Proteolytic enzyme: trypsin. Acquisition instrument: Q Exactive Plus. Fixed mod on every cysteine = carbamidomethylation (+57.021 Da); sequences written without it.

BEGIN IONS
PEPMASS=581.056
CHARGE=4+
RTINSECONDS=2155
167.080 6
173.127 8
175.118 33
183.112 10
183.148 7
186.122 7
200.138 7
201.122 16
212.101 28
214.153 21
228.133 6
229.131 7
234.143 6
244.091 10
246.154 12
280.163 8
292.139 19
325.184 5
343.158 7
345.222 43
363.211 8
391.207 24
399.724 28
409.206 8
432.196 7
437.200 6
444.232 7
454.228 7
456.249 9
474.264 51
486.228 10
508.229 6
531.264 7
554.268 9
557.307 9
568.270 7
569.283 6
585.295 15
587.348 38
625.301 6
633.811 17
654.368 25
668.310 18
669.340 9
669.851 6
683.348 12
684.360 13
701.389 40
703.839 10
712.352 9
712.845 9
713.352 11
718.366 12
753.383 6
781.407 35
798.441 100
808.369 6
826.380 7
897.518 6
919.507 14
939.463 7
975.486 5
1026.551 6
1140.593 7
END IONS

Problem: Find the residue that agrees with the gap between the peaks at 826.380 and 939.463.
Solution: The distance between the peaks is 113.083, which fits the residue mass of leucine or isoleucine (L/I), 113.084.

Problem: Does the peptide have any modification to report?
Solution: Nope.

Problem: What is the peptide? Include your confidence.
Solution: GTPGHVYNIGGKNEVPNLEVAR
Chance of being right: 99%

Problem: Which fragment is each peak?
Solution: 175.118 (y1), 186.122 (int GK), 212.101 (int PN), 228.133 (a3), 229.131 (y2-NH3), 244.091 (int NE), 246.154 (y2), 292.139 (int PGH), 325.184 (int PNL), 343.158 (int NEV), 345.222 (y3), 391.207 (y7-NH3^2), 399.724 (y7^2), 432.196 (b5-H2O), 454.228 (int PNLE), 456.249 (y4-H2O), 474.264 (y4), 531.264 (b6-H2O), 554.268 (int PGHVY), 587.348 (y5), 668.310 (int PGHVYN), 684.360 (y6-NH3), 701.389 (y6), 703.839 (b14-H2O^2), 712.845 (b14^2), 713.352 (b14^2 isotope), 798.441 (y7), 808.369 (b8-H2O), 826.380 (b8), 897.518 (y8), 939.463 (b9), 1026.551 (y9), 1140.593 (y10)

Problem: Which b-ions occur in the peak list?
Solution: b8, b9 and b14.

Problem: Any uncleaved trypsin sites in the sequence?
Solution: No cut occurred after K12, so the count is 1.